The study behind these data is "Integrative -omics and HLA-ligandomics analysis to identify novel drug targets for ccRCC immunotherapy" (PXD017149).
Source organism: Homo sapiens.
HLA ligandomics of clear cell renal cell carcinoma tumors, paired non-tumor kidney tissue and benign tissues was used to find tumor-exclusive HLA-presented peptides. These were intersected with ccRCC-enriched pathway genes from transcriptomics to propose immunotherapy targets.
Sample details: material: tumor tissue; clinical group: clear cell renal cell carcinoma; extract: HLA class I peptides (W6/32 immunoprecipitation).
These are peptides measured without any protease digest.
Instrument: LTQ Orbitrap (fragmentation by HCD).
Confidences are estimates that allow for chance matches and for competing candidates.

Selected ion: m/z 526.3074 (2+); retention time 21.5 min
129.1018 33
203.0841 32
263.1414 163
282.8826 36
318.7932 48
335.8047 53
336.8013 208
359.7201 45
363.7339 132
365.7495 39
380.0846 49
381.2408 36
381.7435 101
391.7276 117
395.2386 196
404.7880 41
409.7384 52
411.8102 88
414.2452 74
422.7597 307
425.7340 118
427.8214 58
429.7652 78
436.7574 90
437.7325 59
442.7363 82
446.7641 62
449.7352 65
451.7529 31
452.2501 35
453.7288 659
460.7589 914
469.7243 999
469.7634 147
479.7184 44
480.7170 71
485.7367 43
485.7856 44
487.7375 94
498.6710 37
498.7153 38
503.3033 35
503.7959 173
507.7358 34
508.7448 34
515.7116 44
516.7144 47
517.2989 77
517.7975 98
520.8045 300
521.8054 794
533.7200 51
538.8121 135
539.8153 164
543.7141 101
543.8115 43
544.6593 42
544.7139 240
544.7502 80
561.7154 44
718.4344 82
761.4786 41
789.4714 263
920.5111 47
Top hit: KRFKSAAML, 90%
Intensity explained: 23%
Protein: Sterol O-acyltransferase 1 (SOAT1, P35610)
Residues: 442-450
Observed mass: 1050.600 Da
Ion assignments: b8++ (460.7589) | b7 (789.4714) | b7++ (395.2386) | y2 (263.1414) | parent-NH3++ (517.7975) | b6 (718.4344) | parent-H2O++ (517.2989) | b8 (920.5111) | b6++ (359.7201) | a7 (761.4786) | b8-NH3++ (452.2501) | b8-H2O++ (451.7529)